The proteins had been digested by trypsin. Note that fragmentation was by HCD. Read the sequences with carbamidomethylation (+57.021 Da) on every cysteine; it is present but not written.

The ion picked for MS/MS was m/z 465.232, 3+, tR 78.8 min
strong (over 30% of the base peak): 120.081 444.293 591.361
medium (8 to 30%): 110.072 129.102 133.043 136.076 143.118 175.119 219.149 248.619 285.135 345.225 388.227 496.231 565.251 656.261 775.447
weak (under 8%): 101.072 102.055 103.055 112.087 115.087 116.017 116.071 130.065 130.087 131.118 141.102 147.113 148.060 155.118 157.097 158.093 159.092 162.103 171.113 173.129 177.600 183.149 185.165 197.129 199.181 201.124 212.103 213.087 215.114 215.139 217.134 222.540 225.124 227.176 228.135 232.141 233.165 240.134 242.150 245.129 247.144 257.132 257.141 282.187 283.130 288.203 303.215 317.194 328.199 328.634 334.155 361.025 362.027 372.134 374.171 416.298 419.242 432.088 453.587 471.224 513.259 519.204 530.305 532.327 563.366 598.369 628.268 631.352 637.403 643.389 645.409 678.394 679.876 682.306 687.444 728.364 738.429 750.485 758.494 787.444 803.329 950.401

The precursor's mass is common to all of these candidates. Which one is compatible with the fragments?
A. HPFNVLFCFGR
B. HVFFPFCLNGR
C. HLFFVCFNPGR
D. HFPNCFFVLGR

D
How many b and y ions match? 4 for A, 2 for B, 2 for C and 13 for D.

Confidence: almost certain
Peaks accounted for: 110.072: H immonium; 112.087: R-NH3 immonium; 120.081: F immonium; 133.043: C(cam) immonium; 143.118: internal LG-CO; 158.093: y1-NH3; 171.113: internal LG; 175.119: y1; 212.103: internal PN; 215.114: y2-NH3; 217.134: internal FP-CO; 219.149: internal FV-CO; 232.141: y2; 245.129: internal FP; 247.144: internal FV; 248.619: b4++; 257.141: a2; 285.135: b2; 328.199: y3-NH3; 328.634: b5++; 345.225: y3; 372.134: internal PNC; 444.293: y4; 496.231: b4; 519.204: internal FPNC; 591.361: y5; 628.268: a5; 656.261: b5; 738.429: y6; 803.329: b6; 950.401: b7